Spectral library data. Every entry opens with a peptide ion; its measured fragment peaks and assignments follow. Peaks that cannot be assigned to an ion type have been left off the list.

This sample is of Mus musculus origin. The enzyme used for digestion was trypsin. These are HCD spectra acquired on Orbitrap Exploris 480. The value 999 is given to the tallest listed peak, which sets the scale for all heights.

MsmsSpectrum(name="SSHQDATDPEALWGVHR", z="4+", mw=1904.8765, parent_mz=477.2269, peak_mz=[110.071,159.092,175.119,355.526,468.268,532.788,555.218,654.349,767.434,838.472], height=[844,383,346,999,805,901,299,852,261,421], annotation=["imm H","imm W","y1","y9(3+)","y4","y9(2+)","b5","y5","y6","y7"])
Confidence: secure, 99%

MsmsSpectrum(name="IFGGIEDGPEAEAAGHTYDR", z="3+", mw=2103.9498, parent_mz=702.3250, peak_mz=[120.081,175.119,228.134,233.165,261.160,262.121,357.176,554.256,658.797,659.294,687.308,691.318,744.821,748.336,800.336,809.342,890.410,894.396,913.892,922.906,996.439,1019.452,1090.493,1316.590,1373.606], height=[613,266,162,999,346,153,231,189,239,242,637,145,365,374,317,510,419,143,155,743,203,360,266,194,209], annotation=["imm F","y1","int(GGI)","a2","b2","int(FGG)","int(GGIE)","y4","y12(2+)","y12(2+) isotope","y13(2+)","y5","y14(2+)","y6","y15-H2O(2+)","y15(2+)","y8","y17(2+)","y18-H2O(2+)","y18(2+)","y19(2+)","y9","y10","y12","y13"])
Confidence: secure, 99%

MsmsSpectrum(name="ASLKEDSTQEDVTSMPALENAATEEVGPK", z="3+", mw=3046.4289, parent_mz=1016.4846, peak_mz=[129.102,141.102,169.098,282.183,301.188,602.768,644.324,652.308,693.829,702.829,713.363,737.343,746.337,759.390,830.420,901.465,1089.518,1144.546,1204.537,1257.630,1303.615,1328.679,1425.726,1556.777,1604.728,1622.743], height=[94,66,71,83,116,326,75,169,90,149,556,115,69,142,244,124,78,296,197,118,83,87,999,69,81,147], annotation=["y1-H2O","int(PA-CO)","int(PA)","int(PAL)","y3","b11(2+)","b6","b12(2+)","b13-H2O(2+)","b13(2+)","y14(2+)","b14-H2O(2+)","b14(2+)","y7","y8","y9","b10","y11","b11","y12","b12","y13","y14","y15","b15-H2O","b15"])
Confidence: secure, 99%